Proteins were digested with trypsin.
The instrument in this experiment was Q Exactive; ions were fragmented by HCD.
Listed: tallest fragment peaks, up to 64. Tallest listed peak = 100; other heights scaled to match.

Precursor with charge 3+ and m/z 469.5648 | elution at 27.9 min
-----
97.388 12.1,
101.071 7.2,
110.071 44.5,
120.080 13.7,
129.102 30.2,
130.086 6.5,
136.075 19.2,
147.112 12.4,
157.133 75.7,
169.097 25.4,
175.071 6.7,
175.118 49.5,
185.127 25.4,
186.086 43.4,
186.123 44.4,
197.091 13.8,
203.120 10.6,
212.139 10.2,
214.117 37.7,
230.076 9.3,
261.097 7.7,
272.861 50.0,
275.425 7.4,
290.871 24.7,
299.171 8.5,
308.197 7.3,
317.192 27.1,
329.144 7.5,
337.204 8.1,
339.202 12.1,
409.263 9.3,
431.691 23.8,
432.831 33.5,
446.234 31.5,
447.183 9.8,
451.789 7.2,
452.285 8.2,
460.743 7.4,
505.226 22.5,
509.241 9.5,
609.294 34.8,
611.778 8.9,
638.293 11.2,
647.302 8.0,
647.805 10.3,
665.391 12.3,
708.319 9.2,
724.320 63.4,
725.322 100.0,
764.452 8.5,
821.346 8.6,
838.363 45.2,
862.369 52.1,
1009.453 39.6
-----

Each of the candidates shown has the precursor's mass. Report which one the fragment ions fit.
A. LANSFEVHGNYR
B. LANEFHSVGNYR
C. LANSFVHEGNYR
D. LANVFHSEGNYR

Option D: LANVFHSEGNYR. Counting the matched b and y ions gives 6 for A, 6 for B, 7 for C and 12 for D.

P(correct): 0.99
Identified fragments: 725.322 -> y6, 157.133 -> a2, 862.369 -> y7, 175.118 -> y1, 110.071 -> imm(H), 186.123 -> internal NV-CO, 186.086 -> internal AN, 1009.453 -> y8, 214.117 -> internal NV, 185.127 -> b2, 431.691 -> y7++, 505.226 -> y8++, 136.075 -> imm(Y), 120.080 -> imm(F), 638.293 -> y5, 647.805 -> y11++ isotope, 509.241 -> y4, 611.778 -> y10++, 299.171 -> b3, 647.302 -> y11++